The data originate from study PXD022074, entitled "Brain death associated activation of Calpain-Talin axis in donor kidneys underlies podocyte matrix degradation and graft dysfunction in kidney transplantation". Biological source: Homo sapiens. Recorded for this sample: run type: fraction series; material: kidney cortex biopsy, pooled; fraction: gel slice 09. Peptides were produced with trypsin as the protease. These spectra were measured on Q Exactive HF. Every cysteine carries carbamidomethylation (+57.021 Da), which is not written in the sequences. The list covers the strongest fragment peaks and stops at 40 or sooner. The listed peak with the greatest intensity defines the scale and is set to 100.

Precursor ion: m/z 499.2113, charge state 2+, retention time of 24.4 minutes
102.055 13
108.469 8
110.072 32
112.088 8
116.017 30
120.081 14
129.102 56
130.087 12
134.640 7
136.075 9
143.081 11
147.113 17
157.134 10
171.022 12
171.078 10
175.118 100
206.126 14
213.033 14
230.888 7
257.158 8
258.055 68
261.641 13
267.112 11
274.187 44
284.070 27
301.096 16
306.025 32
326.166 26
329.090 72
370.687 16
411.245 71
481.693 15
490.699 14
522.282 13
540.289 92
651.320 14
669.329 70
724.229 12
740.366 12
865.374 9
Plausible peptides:
* CN[-17.0265]AEEHVR - fairly high
Chemical formula: C39H60N14O15S
Theoretical neutral mass: 996.4083 Da
Intensity explained: 68%
Bond coverage: 6 of 7
Protein: Lysosome-associated membrane glycoprotein 1 (LAMP1, P11279)
Residues the ladder does not order: C1-N2
Annotation: 175.118 (y1), 274.187 (y2), 411.245 (y3), 540.289 (y4), 669.329 (y5), 740.366 (y6), 370.687 (y6++), 258.055 (b2), 329.090 (b3), 724.229 (b6), 257.158 (y2-NH3), 522.282 (y4-H2O), 261.641 (y4-H2O++), 651.320 (y5-H2O), 326.166 (y5-H2O++), 301.096 (a3), 490.699 (precursor-NH3++), 102.055 (Imm-E), 110.072 (Imm-H)